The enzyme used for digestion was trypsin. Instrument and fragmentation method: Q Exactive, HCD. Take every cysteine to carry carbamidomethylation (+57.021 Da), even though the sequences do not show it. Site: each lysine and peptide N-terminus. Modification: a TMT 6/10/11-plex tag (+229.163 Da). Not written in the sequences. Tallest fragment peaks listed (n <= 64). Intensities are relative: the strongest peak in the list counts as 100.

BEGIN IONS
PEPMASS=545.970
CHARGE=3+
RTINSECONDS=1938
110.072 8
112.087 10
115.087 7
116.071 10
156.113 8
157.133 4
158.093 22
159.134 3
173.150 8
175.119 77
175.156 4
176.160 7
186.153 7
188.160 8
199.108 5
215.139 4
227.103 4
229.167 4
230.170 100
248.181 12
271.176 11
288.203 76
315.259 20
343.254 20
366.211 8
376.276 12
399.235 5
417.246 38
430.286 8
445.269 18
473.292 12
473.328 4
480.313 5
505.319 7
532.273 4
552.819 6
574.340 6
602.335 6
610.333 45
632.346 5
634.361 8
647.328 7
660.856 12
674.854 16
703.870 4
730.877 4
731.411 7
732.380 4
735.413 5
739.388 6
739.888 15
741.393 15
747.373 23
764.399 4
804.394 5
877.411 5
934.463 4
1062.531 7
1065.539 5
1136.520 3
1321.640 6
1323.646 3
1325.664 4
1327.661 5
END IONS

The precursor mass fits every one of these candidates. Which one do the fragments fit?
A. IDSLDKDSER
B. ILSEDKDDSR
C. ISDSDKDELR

ISDSDKDELR, listed as C.

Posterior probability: 99%
Marked peaks:
  112.087 Imm-R-NH3
  158.093 y1-NH3
  175.119 y1
  230.170 tag ion
  271.176 y2-NH3
  288.203 y2
  315.259 a1
  343.254 b1
  399.235 y3-H2O
  417.246 y3
  430.286 b2
  445.269 y5^2
  473.292 internal DK
  532.273 y4
  552.819 b6^2
  602.335 internal KDE
  610.333 b7^2
  632.346 b4
  647.328 y9^2
  674.854 b8^2
  747.373 b5